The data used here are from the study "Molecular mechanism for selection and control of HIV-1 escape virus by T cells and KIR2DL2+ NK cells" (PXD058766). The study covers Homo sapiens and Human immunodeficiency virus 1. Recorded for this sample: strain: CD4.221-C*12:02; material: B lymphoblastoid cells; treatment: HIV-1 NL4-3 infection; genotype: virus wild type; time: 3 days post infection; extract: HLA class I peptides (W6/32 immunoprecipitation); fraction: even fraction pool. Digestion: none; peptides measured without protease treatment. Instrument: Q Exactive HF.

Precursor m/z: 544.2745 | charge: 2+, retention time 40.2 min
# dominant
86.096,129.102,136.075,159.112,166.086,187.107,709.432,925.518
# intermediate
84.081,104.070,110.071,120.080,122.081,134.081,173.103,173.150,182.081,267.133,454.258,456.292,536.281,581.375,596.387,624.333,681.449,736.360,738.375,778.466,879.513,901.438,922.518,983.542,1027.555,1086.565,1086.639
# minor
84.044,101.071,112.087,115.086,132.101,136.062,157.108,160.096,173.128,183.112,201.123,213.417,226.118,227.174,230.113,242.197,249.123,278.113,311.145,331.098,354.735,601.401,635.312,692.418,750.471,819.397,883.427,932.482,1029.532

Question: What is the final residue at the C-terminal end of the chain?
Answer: Phenylalanine, i.e. F.

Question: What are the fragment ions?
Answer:
ion	m/z
y1	166.086
y2	267.133
y5	624.333
y6	738.375
y7	901.438
b2	187.107
y2-H2O	249.123
y7-H2O	883.427
a2	159.112
imm(Q-NH3)	84.044
imm(K-NH3)	84.081
imm(Q)	101.071
imm(F)	120.080
imm(Y)	136.075

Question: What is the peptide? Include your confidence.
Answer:
1. SVYNKTQTF - 0.99

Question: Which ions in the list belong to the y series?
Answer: y1, y2, y5, y6 and y7.

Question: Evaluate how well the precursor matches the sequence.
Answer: Theoretical m/z 544.2746; mass error -0.1 ppm.

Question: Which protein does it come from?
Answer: Ubiquitin-associated protein 2 (UBAP2, Q5T6F2, Homo sapiens), residues 1018 to 1026.

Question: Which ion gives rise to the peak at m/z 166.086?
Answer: The peak at m/z 166.086 is assigned to y1, which represents the last residue (F), charge 1+.